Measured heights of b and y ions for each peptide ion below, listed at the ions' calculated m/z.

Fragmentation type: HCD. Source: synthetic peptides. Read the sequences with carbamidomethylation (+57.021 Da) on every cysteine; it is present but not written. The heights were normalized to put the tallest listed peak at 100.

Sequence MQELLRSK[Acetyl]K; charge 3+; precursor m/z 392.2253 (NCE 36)
147.113	100	y1
317.218	25	y2
337.221	19	y5 2+
393.763	18	y6 2+
404.250	20	y3
458.285	6	y7 2+
560.352	25	y4
673.436	46	y5
786.520	36	y6
915.562	7	y7

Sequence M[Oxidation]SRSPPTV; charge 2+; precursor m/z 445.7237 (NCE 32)
118.086	36	y1
219.134	4	y2
235.075	5	b2
239.608	22	b4 2+
288.134	100	b5 2+
316.187	12	y3
336.660	39	b6 2+
387.184	15	b7 2+
391.176	16	b3
413.239	18	y4
478.208	59	b4
575.261	10	b5
656.373	21	y6
773.361	40	b7

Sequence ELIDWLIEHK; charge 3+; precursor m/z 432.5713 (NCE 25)
147.113	4	y1
243.134	3	b2
263.653	5	y4 2+
284.172	13	y2
320.195	5	y5 2+
413.214	5	y3
413.235	29	y6 2+
470.748	100	y7 2+
471.245	51	b4
526.298	40	y4
527.290	86	y8 2+
583.832	3	y9 2+
639.382	31	y5
657.324	2	b5
825.462	10	y6
940.489	9	y7

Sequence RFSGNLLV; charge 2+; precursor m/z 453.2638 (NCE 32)
118.086	13	y1
231.170	9	y2
281.640	1	b5 2+
391.209	2	b3
448.230	6	b4
562.273	92	b5
675.357	100	b6
788.441	17	b7

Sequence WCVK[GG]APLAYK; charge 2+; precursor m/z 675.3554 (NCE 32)
147.113	40	y1
310.176	44	y2
347.117	65	b2
381.213	32	y3
446.186	13	b3
452.766	5	y7 2+
494.297	11	y4
582.316	20	y9 2+
591.350	100	y5
662.387	78	y6
759.361	7	b5
904.525	80	y7
1003.594	72	y8
1163.624	27	y9